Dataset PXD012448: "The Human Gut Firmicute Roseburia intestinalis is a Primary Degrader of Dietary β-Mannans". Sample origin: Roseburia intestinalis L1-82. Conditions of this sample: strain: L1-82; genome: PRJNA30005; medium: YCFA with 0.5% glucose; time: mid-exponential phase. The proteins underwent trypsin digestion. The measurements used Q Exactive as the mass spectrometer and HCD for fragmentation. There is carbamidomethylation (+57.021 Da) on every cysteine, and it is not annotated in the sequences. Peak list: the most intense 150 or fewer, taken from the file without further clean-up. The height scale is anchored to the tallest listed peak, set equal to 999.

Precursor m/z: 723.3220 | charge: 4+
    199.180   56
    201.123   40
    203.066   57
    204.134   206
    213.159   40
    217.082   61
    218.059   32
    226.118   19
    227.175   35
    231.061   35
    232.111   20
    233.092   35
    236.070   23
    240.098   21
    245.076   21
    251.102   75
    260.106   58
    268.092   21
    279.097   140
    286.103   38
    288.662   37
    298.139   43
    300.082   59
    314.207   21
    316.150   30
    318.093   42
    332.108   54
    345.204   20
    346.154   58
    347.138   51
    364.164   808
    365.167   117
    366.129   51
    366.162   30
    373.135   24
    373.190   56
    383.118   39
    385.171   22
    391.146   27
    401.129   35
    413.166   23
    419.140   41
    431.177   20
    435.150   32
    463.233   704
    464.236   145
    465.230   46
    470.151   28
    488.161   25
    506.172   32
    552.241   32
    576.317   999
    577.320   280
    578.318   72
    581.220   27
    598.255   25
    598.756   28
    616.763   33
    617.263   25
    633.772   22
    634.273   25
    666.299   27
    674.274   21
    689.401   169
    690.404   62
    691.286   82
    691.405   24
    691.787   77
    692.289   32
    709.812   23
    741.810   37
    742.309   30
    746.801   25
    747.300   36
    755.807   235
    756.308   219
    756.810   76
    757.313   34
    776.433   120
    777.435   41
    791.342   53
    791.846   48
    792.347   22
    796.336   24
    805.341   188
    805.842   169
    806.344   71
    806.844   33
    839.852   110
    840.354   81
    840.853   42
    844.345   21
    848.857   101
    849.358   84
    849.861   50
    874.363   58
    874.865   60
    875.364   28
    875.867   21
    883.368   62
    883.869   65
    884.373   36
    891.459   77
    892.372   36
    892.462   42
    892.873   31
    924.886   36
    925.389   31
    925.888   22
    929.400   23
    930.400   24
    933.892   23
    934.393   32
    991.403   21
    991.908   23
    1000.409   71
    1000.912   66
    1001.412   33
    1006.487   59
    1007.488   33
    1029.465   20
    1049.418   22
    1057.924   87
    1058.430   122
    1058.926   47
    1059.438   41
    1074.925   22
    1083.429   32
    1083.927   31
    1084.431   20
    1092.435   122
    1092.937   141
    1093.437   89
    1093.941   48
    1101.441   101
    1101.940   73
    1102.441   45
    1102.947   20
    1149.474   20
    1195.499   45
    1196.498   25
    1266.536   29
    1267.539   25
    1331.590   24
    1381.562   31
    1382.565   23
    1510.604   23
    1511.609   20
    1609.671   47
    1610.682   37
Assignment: YDSSQGKYEHADEVSSTDDSIIVCGK
Assignment confidence: 99%
Close rivals: none
PTMs: only the fixed ones
Formula: C120H184N32O49S
Precursor error: -0.7 ppm
Bonds covered: 19 of 25
Protein: Glyceraldehyde-3-phosphate dehydrogenase (gap, C7GDN3)
Location: 47-72
Organism: Roseburia intestinalis
Order not shown by the fragments: Y1-D2, S4-Q5, G6-Y8, E9-H10, G25-K26
What each peak is:
  199.180 int(II-CO)
  201.123 int(SI)
  203.066 int(DS)
  204.134 y2
  213.159 int(IV)
  217.082 int(TD)
  218.059 int(CG)
  227.175 int(II)
  231.061 int(DD)
  232.111 int(VC-CO)
  245.076 int(DE)
  251.102 a2
  260.106 int(VC)
  279.097 b2
  288.662 y5^2
  298.139 int(EVS-H2O)
  300.082 int(DDS-H2O)
  314.207 int(SII)
  316.150 int(EVS)
  318.093 int(DDS)
  332.108 int(TDD)
  345.204 y6^2
  346.154 y3-H2O
  347.138 y3-NH3
  364.164 y3
  365.167 y3+i
  366.129 b3
  373.190 int(IVC)
  391.146 int(SSTD)
  419.140 int(STDD)
  431.177 int(DEVS)
  435.150 b4-H2O
  463.233 y4
  464.236 y4+i
  576.317 y5
  577.320 y5+i
  578.318 y5+2i
  581.220 b5
  598.255 b10^2
  598.756 b10^2+i
  633.772 b11^2
  634.273 b11^2+i
  689.401 y6
  690.404 y6+i
  691.286 b12^2
  691.405 y6+2i
  691.787 b12^2+i
  692.289 b12^2+2i
  746.801 b13-H2O^2
  747.300 b13-NH3^2
  755.807 b13^2
  756.308 b13^2+i
  756.810 b13^2+2i
  757.313 b13^2+3i
  776.433 y7
  777.435 y7+i
  796.336 b14-H2O^2
  805.341 b14^2
  805.842 b14^2+i
  806.344 b14^2+2i
  806.844 b14^2+3i
  839.852 b15-H2O^2
  840.354 b15-H2O^2+i
  840.853 b15-H2O^2+2i
  848.857 b15^2
  849.358 b15^2+i
  849.861 b15^2+2i
  883.368 b16-H2O^2
  883.869 b16-H2O^2+i
  884.373 b16-H2O^2+2i
  891.459 y8
  892.372 b16^2
  892.462 y8+i
  892.873 b16^2+i
  929.400 b8
  930.400 b8+i
  933.892 b17-H2O^2
  934.393 b17-H2O^2+i
  991.403 b18-H2O^2
  991.908 b18-H2O^2+i
  1000.409 b18^2
  1000.912 b18^2+i
  1001.412 b18^2+2i
  1006.487 y9
  1007.488 y9+i
  1049.418 b19-NH3^2
  1057.924 b19^2
  1058.430 b19^2+i
  1058.926 b19^2+2i
  1092.435 b20-H2O^2
  1092.937 b20-H2O^2+i
  1093.437 b20-H2O^2+2i
  1093.941 b20-H2O^2+3i
  1101.441 b20^2
  1101.940 b20^2+i
  1102.441 b20^2+2i
  1102.947 b20^2+3i
  1149.474 b21-NH3^2
  1195.499 b10
  1196.498 b10+i
  1266.536 b11
  1267.539 b11+i
  1381.562 b12
  1382.565 b12+i
  1510.604 b13
  1511.609 b13+i
  1609.671 b14
  1610.682 b14+i